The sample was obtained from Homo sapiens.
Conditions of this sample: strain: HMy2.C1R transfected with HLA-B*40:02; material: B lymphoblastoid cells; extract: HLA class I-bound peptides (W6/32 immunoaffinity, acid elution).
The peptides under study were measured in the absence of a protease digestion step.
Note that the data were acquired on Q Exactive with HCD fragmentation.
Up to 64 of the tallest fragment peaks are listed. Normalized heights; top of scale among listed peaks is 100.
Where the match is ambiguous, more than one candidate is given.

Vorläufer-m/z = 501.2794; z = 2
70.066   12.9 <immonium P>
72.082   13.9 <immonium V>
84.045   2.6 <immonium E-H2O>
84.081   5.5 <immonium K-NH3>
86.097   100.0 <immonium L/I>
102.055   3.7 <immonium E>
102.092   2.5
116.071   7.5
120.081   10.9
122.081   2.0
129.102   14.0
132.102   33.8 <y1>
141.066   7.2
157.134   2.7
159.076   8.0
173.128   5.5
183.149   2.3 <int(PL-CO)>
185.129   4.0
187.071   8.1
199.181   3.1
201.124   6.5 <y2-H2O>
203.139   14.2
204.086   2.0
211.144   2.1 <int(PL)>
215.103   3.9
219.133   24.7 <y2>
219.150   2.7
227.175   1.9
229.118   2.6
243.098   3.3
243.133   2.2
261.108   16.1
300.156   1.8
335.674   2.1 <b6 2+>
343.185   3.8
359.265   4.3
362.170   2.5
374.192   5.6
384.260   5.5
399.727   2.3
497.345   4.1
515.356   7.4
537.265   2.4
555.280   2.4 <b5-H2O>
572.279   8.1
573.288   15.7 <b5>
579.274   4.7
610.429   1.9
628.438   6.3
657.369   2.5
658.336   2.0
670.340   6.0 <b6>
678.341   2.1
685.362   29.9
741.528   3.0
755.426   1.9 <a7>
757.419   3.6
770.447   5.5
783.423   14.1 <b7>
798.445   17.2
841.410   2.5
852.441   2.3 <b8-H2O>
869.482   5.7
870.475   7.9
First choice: KEESVPLSI
Posterior probability: 0.65
Alternative assignments: KDITDPLSL, 0.15
More than one sequence is compatible with the scan.
Precursor neutral mass: 1000.544 Da